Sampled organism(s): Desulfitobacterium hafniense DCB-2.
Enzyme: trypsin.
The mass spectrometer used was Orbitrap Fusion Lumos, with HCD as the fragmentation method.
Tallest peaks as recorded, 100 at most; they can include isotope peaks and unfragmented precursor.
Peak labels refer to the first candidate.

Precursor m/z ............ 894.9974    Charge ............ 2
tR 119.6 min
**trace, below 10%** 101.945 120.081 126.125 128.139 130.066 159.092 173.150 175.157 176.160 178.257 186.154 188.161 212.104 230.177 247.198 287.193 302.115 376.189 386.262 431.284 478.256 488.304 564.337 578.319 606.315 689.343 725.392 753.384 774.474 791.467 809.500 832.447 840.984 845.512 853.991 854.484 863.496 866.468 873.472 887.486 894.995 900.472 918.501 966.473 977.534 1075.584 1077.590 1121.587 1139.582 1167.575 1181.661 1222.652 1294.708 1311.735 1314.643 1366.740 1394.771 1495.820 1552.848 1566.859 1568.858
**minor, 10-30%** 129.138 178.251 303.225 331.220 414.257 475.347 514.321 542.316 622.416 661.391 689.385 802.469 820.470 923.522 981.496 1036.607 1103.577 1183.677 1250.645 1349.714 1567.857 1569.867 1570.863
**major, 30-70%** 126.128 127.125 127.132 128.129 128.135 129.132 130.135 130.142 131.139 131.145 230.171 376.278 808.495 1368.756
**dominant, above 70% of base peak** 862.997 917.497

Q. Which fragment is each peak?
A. {"376.278": "y1 +K[TMT6plex]", "475.347": "y2 +V", "622.416": "y3 +F", "808.495": "y4 +W", "923.522": "y5 +D", "1036.607": "y6 +L", "1183.677": "y7 +F", "1311.735": "y8 +Q", "331.220": "b1 +[TMT6plex]-T", "478.256": "b2 +M[Oxidation]", "606.315": "b3 +Q", "753.384": "b4 +F", "866.468": "b5 +L", "981.496": "b6 +D", "1167.575": "b7 +W", "1314.643": "b8 +F", "791.467": "y4-NH3", "1294.708": "y8-NH3", "1394.771": "y9-CH4SO", "414.257": "b2-CH4SO", "542.316": "b3-CH4SO", "689.385": "b4-CH4SO", "802.469": "b5-CH4SO", "917.497": "b6-CH4SO", "1103.577": "b7-CH4SO", "1250.645": "b8-CH4SO", "1349.714": "b9-CH4SO", "303.225": "a1", "578.319": "a3", "725.392": "a4", "1139.582": "a7", "862.997": "precursor-CH4SO++", "894.995": "precursor++", "376.189": "internal FLD", "120.081": "F immonium", "159.092": "W immonium", "230.171": "intact tag", "126.125": "reporter ion", "126.128": "reporter ion", "127.125": "reporter ion", "127.132": "reporter ion", "128.129": "reporter ion", "128.135": "reporter ion", "128.139": "reporter ion", "129.132": "reporter ion", "129.138": "reporter ion", "130.135": "reporter ion", "130.142": "reporter ion", "131.139": "reporter ion", "131.145": "reporter ion", "809.500": "y4 iso1", "863.496": "precursor-CH4SO++ iso1", "918.501": "b6-CH4SO iso1"}

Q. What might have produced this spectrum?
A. [TMT6plex]-TM[Oxidation]QFLDWFVK[TMT6plex] (very high)